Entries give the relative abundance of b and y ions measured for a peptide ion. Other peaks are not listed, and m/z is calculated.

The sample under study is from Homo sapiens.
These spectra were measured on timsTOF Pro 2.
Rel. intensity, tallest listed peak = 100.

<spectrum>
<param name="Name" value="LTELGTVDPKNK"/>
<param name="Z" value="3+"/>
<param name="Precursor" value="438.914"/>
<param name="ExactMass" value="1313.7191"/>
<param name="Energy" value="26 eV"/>
<masses>215.139 261.156 344.182 350.703 401.227 429.738 486.280 486.303 550.801 601.325 601.330 615.335 700.399 801.446 858.468 971.552</masses>
<heights>61 74 63 24 84 67 80 88 73 29 100 34 47 55 48 53</heights>
<assignment>"b2" "y2" "b3" "y6²⁺" "y7²⁺" "y8²⁺" "y9²⁺" "y4" "y10²⁺" "y11²⁺" "y5" "b6" "y6" "y7" "y8" "y9"</assignment>
</spectrum>

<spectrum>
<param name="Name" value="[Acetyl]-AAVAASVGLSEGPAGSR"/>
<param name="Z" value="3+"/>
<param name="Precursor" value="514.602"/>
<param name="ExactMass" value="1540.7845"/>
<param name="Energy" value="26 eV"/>
<masses>284.160 337.167 355.198 515.270 594.304 629.823 679.357 714.876</masses>
<heights>80 42 45 59 49 100 34 44</heights>
<assignment>"b3" "y7²⁺" "b4" "y11²⁺" "y13²⁺" "y14²⁺" "y15²⁺" "y16²⁺"</assignment>
</spectrum>

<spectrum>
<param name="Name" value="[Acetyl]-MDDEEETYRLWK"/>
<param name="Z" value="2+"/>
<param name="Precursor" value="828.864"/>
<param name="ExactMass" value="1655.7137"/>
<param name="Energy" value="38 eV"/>
<masses>289.085 333.192 404.112 446.276 533.155 602.377 662.197 765.441 791.240 866.488 892.288 995.531 1124.573 1211.452 1253.616 1324.536 1368.643 1483.670 1510.615</masses>
<heights>82 100 57 56 69 54 51 54 42 73 32 73 51 84 37 51 22 76 30</heights>
<assignment>"b2" "y2" "b3" "y3" "b4" "y4" "b5" "y5" "b6" "y6" "b7" "y7" "y8" "b9" "y9" "b10" "y10" "y11" "b11"</assignment>
</spectrum>

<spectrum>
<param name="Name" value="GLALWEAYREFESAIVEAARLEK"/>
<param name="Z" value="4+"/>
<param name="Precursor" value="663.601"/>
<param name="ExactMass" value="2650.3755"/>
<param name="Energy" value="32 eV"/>
<masses>355.234 458.267 514.809 545.341 550.327 616.378 670.356 687.415 816.457 915.526 918.470 956.002 1028.610 1056.042 1099.647 1149.082</masses>
<heights>66 68 100 92 53 51 67 50 16 38 74 63 78 37 6 59</heights>
<assignment>"b4" "y8²⁺" "y9²⁺" "y4" "y10²⁺" "y5" "b6" "y6" "y7" "y8" "b16²⁺" "y16²⁺" "y9" "y18²⁺" "y10" "y19²⁺"</assignment>
</spectrum>

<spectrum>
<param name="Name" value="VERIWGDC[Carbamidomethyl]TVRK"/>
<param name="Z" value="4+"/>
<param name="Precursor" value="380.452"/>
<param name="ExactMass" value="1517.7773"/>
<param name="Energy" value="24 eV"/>
<masses>303.214 332.184 385.219 402.282 418.208 498.303 503.330 663.361 835.409 1021.488</masses>
<heights>70 100 37 56 79 59 50 78 32 49</heights>
<assignment>"y2" "y5²⁺" "b3" "y3" "y7²⁺" "b4" "y4" "y5" "y7" "y8"</assignment>
</spectrum>

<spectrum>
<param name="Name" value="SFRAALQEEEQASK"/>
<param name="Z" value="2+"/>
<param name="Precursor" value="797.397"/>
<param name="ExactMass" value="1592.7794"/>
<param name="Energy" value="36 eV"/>
<masses>305.182 433.241 691.326 774.426 820.368 903.468 948.427 1061.511 1289.612</masses>
<heights>99 90 100 35 80 8 39 62 63</heights>
<assignment>"y3" "y4" "y6" "b7" "y7" "b8" "y8" "y9" "b11"</assignment>
</spectrum>

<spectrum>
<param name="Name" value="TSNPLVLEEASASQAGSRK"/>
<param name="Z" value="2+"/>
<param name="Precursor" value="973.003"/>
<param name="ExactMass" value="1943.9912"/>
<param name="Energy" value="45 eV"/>
<masses>303.130 303.214 400.183 513.267 518.305 612.335 725.419 891.464 962.501 983.504 1091.544 1141.573 1220.587 1333.671 1642.876</masses>
<heights>49 75 78 16 74 90 36 100 50 65 32 46 72 67 54</heights>
<assignment>"b3" "y2" "b4" "b5" "y5" "b6" "b7" "y9" "y10" "b9" "y11" "b11" "y12" "y13" "y16"</assignment>
</spectrum>

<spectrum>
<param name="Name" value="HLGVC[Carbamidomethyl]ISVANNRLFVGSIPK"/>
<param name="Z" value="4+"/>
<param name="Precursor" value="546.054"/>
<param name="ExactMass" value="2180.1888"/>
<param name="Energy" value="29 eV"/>
<masses>251.150 384.197 407.240 469.250 565.838 567.271 600.372 622.859 658.378 680.355 707.912 751.428 767.387 869.464</masses>
<heights>82 64 65 56 90 48 100 65 41 64 85 87 76 65</heights>
<assignment>"b2" "b7²⁺" "b4" "b9²⁺" "y10²⁺" "b5" "y6" "y11²⁺" "y12²⁺" "b6" "y13²⁺" "y14²⁺" "b7" "b16²⁺"</assignment>
</spectrum>